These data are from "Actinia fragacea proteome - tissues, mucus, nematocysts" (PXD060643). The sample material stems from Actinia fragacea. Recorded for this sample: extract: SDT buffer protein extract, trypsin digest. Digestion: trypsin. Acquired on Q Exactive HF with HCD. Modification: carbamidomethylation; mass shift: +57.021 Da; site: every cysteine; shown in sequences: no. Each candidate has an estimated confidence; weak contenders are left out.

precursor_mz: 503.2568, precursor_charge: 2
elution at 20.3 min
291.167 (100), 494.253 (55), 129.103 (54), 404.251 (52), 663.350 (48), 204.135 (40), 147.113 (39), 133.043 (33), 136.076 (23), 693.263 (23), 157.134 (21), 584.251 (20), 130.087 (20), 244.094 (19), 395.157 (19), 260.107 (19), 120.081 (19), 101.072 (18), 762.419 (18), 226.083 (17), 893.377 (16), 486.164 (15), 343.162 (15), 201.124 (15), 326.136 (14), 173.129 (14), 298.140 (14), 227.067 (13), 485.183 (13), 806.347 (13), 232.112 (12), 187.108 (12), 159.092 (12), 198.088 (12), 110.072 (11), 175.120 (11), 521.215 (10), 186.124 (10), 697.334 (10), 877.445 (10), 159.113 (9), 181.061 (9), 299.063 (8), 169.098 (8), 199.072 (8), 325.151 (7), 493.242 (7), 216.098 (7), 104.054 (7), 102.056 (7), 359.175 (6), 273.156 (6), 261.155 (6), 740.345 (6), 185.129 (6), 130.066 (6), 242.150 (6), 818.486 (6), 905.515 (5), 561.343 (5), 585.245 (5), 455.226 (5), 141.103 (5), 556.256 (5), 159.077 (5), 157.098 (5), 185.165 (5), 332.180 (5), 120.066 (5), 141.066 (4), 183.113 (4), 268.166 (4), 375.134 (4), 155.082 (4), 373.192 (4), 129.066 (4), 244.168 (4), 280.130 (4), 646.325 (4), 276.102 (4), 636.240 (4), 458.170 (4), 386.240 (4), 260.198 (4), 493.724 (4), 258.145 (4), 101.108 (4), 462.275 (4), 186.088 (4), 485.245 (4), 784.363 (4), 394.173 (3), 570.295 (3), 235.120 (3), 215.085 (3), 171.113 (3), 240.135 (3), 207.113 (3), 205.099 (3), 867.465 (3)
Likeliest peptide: QDMKELNK, probability 65%
Labelled peaks: 101.072 a1 | 101.108 imm(K) | 102.056 imm(E) | 104.054 imm(M) | 129.103 y1-18 | 130.087 y1-17 | 147.113 y1 | 216.098 a2 | 226.083 b2-18 | 227.067 b2-17 | 244.094 b2 | 261.155 y2 | 375.134 b3 | 494.253 parent-18(2+) | 762.419 y6 | 877.445 y7